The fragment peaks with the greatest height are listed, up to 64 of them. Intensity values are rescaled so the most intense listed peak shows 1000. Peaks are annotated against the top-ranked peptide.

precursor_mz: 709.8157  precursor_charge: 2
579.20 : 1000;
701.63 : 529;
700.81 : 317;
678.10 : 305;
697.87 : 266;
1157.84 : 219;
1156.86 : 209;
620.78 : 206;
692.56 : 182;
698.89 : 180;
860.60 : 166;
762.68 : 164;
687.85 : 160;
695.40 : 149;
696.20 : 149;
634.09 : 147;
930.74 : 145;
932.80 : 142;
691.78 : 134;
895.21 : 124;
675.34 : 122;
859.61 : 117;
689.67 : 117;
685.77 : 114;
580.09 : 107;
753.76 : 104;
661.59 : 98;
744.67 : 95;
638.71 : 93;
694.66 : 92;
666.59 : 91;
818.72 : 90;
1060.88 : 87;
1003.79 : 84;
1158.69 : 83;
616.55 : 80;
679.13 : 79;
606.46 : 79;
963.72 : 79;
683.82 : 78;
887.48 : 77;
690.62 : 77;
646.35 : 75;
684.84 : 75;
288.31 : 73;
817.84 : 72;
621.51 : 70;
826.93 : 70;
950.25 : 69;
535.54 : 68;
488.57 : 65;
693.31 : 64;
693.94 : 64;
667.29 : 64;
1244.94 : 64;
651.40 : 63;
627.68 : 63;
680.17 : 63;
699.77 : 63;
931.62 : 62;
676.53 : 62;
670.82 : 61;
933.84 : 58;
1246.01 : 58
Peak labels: y2 at 288.31 | y4 at 488.57 | y10²⁺ at 579.20 | y5 at 616.55 | b6 at 675.34 | b6+i at 676.53 | prec-H2O²⁺ at 700.81 | y6 at 744.67 | y7 at 859.61 | y8 at 930.74 | y10 at 1156.86
Interpretation: M(ox)DPEADQQAELR
Estimated confidence: almost certain
Modifications: oxidation on M1; Theoretical neutral mass: 1417.6144 Da; Mass error: +1.8 ppm; Backbone bonds with an ion: 7 of 11; Protein's organism: Selaginella moellendorffii; Observed mass: 1417.617 Da; Order not shown by the fragments: M1-D2, P3-E4, A9-E10, L11-R12

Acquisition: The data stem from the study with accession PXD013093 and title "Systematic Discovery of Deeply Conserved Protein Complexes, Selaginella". The sample under study is from Selaginella moellendorffii. Recorded for this sample: run type: fraction series; material: green tissue; extract: native protein extract, size exclusion chromatography; fraction: SEC fraction 20. Cleaved with trypsin. Spectra from Orbitrap Fusion Lumos. MS2 resolution: low (0.5 m/z tolerance).